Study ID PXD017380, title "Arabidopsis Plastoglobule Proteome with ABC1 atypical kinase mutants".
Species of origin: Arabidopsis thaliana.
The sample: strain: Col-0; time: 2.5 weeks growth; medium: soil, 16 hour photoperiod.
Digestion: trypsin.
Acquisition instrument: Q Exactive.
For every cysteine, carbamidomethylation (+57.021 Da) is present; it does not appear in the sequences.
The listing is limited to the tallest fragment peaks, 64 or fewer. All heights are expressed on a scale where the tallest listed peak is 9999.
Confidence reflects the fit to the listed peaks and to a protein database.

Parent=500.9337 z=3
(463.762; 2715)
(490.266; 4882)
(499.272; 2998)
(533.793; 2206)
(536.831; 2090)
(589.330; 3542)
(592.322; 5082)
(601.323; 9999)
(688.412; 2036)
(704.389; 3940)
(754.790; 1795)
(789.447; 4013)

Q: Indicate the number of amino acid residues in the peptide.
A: Length: 14 residues.

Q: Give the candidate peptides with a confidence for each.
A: EGLGFAHTVVSQQK [firm]

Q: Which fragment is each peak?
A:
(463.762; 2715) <y8 2+>
(490.266; 4882) <y4>
(499.272; 2998) <y9 2+>
(533.793; 2206) <?>
(536.831; 2090) <?>
(589.330; 3542) <y5>
(592.322; 5082) <y11-H2O 2+>
(601.323; 9999) <y11 2+>
(688.412; 2036) <y6>
(704.389; 3940) <?>
(754.790; 1795) <?>
(789.447; 4013) <y7>

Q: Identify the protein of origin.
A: Monodehydroascorbate reductase 4, peroxisomal (MDAR4, Q9LK94), residues 420 to 433 (not unique: other genes encoding it, 1).

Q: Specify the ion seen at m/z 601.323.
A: mz=601.323; ion=y11 2+; description=the last 11 residues (GFAHTVVSQQK), charge 2+

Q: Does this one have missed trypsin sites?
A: None present.